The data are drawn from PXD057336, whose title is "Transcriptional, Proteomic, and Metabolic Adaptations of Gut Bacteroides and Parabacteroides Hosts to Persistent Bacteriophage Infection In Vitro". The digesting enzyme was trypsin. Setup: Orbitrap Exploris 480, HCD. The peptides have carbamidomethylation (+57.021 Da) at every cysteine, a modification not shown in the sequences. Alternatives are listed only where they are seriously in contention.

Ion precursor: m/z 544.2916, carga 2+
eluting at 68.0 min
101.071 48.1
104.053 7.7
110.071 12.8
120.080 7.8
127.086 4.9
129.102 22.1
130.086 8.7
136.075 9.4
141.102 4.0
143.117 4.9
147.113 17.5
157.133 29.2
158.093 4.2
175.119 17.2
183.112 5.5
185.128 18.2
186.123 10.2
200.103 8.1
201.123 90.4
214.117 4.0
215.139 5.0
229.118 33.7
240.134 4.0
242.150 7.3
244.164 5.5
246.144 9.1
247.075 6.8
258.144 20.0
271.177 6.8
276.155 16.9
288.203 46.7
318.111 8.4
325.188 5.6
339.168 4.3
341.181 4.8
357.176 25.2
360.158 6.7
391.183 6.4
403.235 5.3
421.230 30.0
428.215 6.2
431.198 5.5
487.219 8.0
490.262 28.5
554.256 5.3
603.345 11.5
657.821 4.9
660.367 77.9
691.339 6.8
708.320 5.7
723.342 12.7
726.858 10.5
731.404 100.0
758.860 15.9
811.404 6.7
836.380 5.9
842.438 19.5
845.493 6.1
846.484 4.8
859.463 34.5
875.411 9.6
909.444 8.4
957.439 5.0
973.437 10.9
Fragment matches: 175.119 [y1] | 288.203 [y2] | 490.262 [y4] | 603.345 [y5] | 660.367 [y6] | 731.404 [y7] | 859.463 [y8] | 229.118 [b2] | 357.176 [b3] | 428.215 [b4] | 158.093 [y1-NH3] | 271.177 [y2-NH3] | 842.438 [y8-NH3] | 421.230 [y8-H2O^2] | 339.168 [b3-H2O] | 201.123 [a2] | 200.103 [internal QA] | 240.134 [internal GLS-H2O] | 242.150 [internal LQ] | 258.144 [internal GLS] | 101.071 [Imm-Q]
ID: DLQAGLSDLR
Probability: 0.99
Modifications: none
Molecular formula: C45H78N14O17
Mass error: +1.6 ppm
Cleavages seen: 7 of 9
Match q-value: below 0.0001
Source protein: Pantothenate synthetase (panC, A0A412P6Q1)
Protein positions: 9-18
Protein's organism: Bacteroides intestinalis
Measured neutral mass: 1086.569 Da
Order not shown by the fragments: D1-L2, S7-D8
Likely interfering peptide: IAMDLLHQGM[+15.9949]IDEK (3+), giving 147.113 [y1] | 185.128 [b2] | 276.155 [y2] | 391.183 [y3] | 431.198 [b4] | 708.320 [y6] | 836.380 [y7] | 973.437 [y8]